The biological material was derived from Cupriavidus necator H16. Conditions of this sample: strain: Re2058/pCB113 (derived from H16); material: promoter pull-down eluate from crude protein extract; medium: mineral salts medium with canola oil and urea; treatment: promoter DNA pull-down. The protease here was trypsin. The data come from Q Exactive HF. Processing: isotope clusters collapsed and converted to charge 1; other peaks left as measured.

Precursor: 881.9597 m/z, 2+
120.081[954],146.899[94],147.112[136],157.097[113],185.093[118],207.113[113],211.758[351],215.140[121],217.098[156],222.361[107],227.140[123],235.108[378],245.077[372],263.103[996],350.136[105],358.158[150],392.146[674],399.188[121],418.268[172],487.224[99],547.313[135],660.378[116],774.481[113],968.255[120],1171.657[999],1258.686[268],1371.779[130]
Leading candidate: FDELSPSVDLLETGIK
Est. probability: 90%
Share of listed intensity explained: 77%
Backbone bonds with an ion: 7 of 15
Protein match: ATP synthase subunit beta (atpD, Q0K5M7)
Location: 123-138
Species: Cupriavidus necator
Precursor neutral mass: 1761.905 Da
Peak assignments:
Imm-F: 120.081
y1: 147.112
internal SP-CO: 157.097
internal SP: 185.093
a2: 235.108
internal DE: 245.077
b2: 263.103
b3: 392.146
internal PSVD: 399.188
y4: 418.268
b4-H2O: 487.224
y5: 547.313
y11: 1171.657
y12: 1258.686
y13: 1371.779